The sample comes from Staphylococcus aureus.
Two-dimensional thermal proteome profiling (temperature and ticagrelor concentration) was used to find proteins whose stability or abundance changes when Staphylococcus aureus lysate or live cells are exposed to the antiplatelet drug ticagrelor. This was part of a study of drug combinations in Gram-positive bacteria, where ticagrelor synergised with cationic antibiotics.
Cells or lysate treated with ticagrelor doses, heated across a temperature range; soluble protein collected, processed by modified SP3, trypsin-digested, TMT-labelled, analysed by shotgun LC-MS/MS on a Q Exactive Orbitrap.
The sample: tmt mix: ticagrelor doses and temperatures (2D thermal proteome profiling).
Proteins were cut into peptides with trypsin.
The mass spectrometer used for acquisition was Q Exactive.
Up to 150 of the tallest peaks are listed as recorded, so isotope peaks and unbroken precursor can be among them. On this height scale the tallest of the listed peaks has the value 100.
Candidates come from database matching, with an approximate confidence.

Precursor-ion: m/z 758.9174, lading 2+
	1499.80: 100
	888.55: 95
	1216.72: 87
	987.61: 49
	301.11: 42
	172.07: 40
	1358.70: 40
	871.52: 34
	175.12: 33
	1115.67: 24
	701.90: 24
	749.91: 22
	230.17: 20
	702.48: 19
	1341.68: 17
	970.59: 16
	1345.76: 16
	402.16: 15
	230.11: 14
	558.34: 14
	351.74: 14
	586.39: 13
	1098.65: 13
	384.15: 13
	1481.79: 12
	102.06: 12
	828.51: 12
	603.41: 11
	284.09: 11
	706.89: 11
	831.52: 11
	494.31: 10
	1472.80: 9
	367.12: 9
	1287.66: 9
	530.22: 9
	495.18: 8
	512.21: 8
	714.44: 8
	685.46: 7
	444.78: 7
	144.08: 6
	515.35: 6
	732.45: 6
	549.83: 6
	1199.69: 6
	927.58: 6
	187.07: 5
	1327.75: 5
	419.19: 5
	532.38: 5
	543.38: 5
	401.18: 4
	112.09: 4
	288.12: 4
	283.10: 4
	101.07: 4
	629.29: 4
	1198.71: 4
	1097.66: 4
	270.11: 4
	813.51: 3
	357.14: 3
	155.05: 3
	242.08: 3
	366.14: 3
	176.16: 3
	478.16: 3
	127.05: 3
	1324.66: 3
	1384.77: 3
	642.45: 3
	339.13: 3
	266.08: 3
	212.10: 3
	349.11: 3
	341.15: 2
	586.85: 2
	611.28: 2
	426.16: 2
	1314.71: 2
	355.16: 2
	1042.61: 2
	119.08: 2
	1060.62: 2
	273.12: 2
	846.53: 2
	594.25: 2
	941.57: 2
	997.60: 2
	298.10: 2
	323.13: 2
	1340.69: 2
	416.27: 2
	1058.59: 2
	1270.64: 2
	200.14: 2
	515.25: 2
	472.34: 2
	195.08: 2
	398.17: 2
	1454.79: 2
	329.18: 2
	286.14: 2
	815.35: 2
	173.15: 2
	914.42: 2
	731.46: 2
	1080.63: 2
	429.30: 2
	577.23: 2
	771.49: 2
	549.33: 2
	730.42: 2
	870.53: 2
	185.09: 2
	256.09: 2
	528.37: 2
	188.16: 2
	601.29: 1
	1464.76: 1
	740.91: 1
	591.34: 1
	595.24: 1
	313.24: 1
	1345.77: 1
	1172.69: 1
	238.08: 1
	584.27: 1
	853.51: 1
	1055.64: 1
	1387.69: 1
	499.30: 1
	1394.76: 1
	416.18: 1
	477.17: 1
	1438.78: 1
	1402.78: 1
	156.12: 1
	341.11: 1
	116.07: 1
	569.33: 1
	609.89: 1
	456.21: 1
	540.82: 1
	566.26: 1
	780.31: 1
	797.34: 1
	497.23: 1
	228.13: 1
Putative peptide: NGETQVGEVAK(tmt)R
Match confidence: 99%
Modifications: a TMT 6/10/11-plex tag on K11
Formula: C60[13C]4H110N19[15N]O22
Calculated monoisotopic mass: 1515.8208 Da
Error: -0.4 ppm
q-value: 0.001
Protein's organism: Staphylococcus aureus
Stretches of unproven order: none
Peaks accounted for: {"101.07": "imm Q", "102.06": "imm E", "112.09": "imm R-NH3", "144.08": "a(2)", "155.05": "b(2)-NH3", "172.07": "b(2)", "175.12": "y(1)", "187.07": "internal GE", "200.14": "internal QV-CO", "212.10": "internal TQ-H2O", "228.13": "internal QV", "230.11": "internal TQ", "230.17": "whole tag", "270.11": "internal GET-H2O", "273.12": "a(3)", "283.10": "b(3)-H2O", "284.09": "b(3)-NH3", "286.14": "internal VGE", "288.12": "internal GET", "301.11": "b(3)", "329.18": "internal TQV", "384.15": "b(4)-H2O", "402.16": "b(4)", "416.18": "internal GETQ", "429.30": "internal AK(tmt)", "444.78": "y(6)++", "494.31": "y(7)++", "512.21": "b(5)-H2O", "515.35": "y(2)-NH3", "528.37": "internal VAK(tmt)", "530.22": "b(5)", "532.38": "y(2)", "549.33": "y(8)-H2O++", "549.83": "y(8)-NH3++", "558.34": "y(8)++", "586.39": "y(3)-NH3", "601.29": "a(6)", "603.41": "y(3)", "611.28": "b(6)-H2O", "629.29": "b(6)", "685.46": "y(4)-NH3", "701.90": "y(11)++", "702.48": "y(4)", "749.91": "precursor-H2O++", "797.34": "b(8)-H2O", "813.51": "y(5)-H2O", "815.35": "b(8)", "831.52": "y(5)", "870.53": "y(6)-H2O", "871.52": "y(6)-NH3", "888.55": "y(6)", "914.42": "b(9)", "970.59": "y(7)-NH3", "987.61": "y(7)", "1097.66": "y(8)-H2O", "1098.65": "y(8)-NH3", "1115.67": "y(8)", "1198.71": "y(9)-H2O", "1199.69": "y(9)-NH3", "1216.72": "y(9)", "1327.75": "y(10)-H2O", "1345.76": "y(10)", "1384.77": "y(11)-H2O", "1402.78": "y(11)"}